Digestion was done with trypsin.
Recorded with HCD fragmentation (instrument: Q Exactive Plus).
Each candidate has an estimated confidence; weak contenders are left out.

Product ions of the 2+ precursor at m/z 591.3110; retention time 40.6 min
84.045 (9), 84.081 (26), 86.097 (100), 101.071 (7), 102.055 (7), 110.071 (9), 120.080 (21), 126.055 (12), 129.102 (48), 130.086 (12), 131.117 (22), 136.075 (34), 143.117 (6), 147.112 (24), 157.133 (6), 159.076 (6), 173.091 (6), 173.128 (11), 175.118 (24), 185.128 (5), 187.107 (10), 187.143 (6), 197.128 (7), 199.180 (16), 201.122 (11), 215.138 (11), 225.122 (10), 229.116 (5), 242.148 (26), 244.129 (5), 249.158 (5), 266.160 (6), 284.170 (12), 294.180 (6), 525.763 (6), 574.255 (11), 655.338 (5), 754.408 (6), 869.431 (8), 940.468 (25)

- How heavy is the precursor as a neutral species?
  By the relation M = (m/z − 1.00728) × 2, M is 1180.607 Da.

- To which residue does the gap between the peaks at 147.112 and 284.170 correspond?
  A residue mass of 137.059, that of histidine (H), matches the observed gap of 137.058.

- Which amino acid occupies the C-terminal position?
  K (lysine).

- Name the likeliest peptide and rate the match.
  LQADVEELHK - almost certain

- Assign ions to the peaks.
  Imm-E-H2O 84.045
Imm-K-NH3 84.081
Imm-L/I 86.097
Imm-Q 101.071
Imm-E 102.055
Imm-H 110.071
y1-H2O 129.102
y1-NH3 130.086
y1 147.112
internal VE-CO 201.122
b2-NH3 225.122
internal VE 229.116
b2 242.148
y2-H2O 266.160
y2 284.170
y9-H2O 2+ 525.763
y5 655.338
y6 754.408
y7 869.431
y8 940.468

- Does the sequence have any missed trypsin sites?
  Zero missed sites.

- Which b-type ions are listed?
  b2.

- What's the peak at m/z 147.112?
  What appears at m/z 147.112 is y1, namely the last residue (K), charge 1+.